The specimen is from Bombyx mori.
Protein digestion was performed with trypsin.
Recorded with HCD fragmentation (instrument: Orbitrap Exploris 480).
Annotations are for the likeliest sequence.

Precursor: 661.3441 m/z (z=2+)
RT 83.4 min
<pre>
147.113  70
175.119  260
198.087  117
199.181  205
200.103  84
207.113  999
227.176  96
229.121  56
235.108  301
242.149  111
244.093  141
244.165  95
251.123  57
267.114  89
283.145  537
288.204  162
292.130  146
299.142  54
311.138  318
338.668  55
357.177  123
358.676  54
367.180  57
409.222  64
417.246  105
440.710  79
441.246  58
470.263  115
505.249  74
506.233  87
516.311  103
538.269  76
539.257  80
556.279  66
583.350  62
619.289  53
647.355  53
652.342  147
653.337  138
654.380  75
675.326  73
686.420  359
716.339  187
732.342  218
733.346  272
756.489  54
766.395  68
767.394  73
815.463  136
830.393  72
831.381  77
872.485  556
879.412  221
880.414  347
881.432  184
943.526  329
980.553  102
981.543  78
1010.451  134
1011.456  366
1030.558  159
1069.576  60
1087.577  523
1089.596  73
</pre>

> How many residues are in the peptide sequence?
The peptide has 13 residues.

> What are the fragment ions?
y1 175.12
y2 288.20
y3 417.25
y4 516.31
y6 686.42
y7 815.46
y8 872.49
y9 943.53
y10 1030.56
y11 1087.58
b2 235.11
b3 292.13
a2 207.11
p-H2O²⁺ 652.34
internal-VE 229.12
internal-GEG 244.09
internal-GEGL 357.18

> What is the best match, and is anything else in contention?
SFGSAGEGLVELR (confidence 99%)
Apparently also in the isolation window: ILQDIAQQLQNPNNM[Oxidation]PK (3+, m/z 661.01): y1 147.11, b2 227.18, y2 244.17, b4 470.26, b5 583.35, y5 619.29, b6 654.38, y6 716.34